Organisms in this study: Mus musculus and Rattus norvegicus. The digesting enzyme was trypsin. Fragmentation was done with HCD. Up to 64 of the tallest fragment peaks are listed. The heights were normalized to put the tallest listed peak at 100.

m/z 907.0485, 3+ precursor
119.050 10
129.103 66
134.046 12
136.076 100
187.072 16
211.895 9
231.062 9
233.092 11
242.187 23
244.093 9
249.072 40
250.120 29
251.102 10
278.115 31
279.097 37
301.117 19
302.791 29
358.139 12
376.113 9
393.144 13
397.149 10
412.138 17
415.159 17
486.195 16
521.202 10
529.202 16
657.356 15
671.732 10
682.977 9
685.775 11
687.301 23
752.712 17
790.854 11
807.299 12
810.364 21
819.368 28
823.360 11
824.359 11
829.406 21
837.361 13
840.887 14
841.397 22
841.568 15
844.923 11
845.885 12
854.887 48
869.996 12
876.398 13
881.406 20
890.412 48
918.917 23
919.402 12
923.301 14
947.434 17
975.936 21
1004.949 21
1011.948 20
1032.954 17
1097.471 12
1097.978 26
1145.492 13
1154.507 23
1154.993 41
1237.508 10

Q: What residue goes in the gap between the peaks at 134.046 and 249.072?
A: The gap amounts to 115.026; the matching residue is aspartate (D) at residue mass 115.027.

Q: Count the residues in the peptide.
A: A total of 31 residues.

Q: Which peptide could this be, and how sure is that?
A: LKTENAGDQHGGGGGGGSGAAGGGGGENYDD (confidence 99%)

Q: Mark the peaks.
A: y1 (134.046), immonium Y (136.076), internal-GE (187.072), y2-H2O (231.062), b2 (242.187), internal-EN (244.093), y2 (249.072), internal-NY-CO (250.120), internal-YD-CO (251.102), internal-NY (278.115), internal-YD (279.097), internal-GDQ (301.117), internal-NAGD (358.139), internal-NYD (393.144), y3 (412.138), b6 (657.356), b18(2+) (790.854), b19-H2O(2+) (810.364), b19(2+) (819.368), b8 (829.406), b20-H2O(2+) (845.885), b20(2+) (854.887), b21-H2O(2+) (881.406), b21(2+) (890.412), b22(2+) (918.917), y10-NH3 (923.301), b23(2+) (947.434), b24(2+) (975.936), b26(2+) (1032.954), b27(2+) (1097.471), b27(2+)+i (1097.978), b28-H2O(2+) (1145.492), b28(2+) (1154.507)

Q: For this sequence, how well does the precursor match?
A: Calculated m/z: 907.0452; error: +3.6 ppm.

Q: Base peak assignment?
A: The identity of the m/z 136.076 peak is immonium Y: the immonium ion of tyrosine.

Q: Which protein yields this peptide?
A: Heterogeneous nuclear ribonucleoprotein L (Hnrnpl, Q8R081, Mus musculus), residues 61 to 91 (shared; other genes: 1).

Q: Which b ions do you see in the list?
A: b2, b6, b8, b18, b19, b20, b21, b22, b23, b24, b26, b27 and b28.